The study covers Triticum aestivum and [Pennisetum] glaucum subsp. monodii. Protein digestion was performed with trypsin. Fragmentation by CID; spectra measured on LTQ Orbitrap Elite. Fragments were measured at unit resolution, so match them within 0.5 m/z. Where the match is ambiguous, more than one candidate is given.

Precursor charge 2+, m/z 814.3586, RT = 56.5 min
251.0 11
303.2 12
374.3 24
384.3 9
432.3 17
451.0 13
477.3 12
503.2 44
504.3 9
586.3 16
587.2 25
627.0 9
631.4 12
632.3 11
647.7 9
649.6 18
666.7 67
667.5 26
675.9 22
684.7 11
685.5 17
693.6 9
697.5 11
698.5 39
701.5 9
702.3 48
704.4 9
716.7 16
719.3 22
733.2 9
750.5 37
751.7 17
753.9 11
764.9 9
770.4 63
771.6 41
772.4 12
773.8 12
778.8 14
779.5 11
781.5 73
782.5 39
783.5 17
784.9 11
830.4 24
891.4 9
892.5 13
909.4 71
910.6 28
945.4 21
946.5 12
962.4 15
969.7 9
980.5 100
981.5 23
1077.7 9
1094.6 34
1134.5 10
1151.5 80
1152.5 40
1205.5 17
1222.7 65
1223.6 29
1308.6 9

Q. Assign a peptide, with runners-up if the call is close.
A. GGYQAGNAQDYEAGAR (99%)

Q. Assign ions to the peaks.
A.
303.2,y3
374.3,y4
477.3,b5
503.2,y5
504.3,y5 iso1
631.4,b7-NH3
675.9,y13++
701.5,b8-H2O
702.3,b8-NH3
719.3,b8
781.5,y7
782.5,y7 iso1
830.4,b9-NH3
891.4,y8-H2O
892.5,y8-NH3
909.4,y8
910.6,y8 iso1
945.4,b10-NH3
946.5,b10-NH3 iso1
962.4,b10
980.5,y9
981.5,y9 iso1
1094.6,y10
1134.5,y11-NH3
1151.5,y11
1152.5,y11 iso1
1205.5,y12-NH3
1222.7,y12
1223.6,y12 iso1
1308.6,b13-NH3

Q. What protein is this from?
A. 60S ribosomal protein L18a-like protein (LOC123060927, A0A3B6EDT9, Triticum aestivum), residues 61 to 76 (other genes whose proteins hold it: 3).